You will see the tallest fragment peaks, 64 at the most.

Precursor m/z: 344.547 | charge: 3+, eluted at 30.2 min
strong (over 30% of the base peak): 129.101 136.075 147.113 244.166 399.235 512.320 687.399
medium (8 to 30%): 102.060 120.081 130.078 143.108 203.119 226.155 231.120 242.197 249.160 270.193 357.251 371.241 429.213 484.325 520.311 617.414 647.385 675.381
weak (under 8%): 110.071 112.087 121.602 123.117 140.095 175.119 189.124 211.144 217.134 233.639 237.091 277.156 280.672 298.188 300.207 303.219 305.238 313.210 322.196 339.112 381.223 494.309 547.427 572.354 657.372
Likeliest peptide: RLELYLPK, 99%
Modified residues: none
Molecular formula: C49H82N12O12
Intensity explained: 70%
Bonds covered: 6 of 7
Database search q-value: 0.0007
Precursor neutral mass: 1030.619 Da
Order not shown by the fragments: R1-L2
Fragment ions:
mz,ion
112.087,imm(R-NH3)
129.101,y1-H2O
136.075,imm(Y)
147.113,y1
211.144,internal LP
226.155,y2-H2O
242.197,a2
244.166,y2
249.160,internal LY-CO
270.193,b2
277.156,internal LY
357.251,y3
371.241,a3
381.223,b3-H2O
399.235,b3
484.325,a4
494.309,b4-H2O
512.320,b4
520.311,y4
647.385,a5
657.372,b5-H2O
675.381,b5

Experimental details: Proteins were subjected to digestion with trypsin.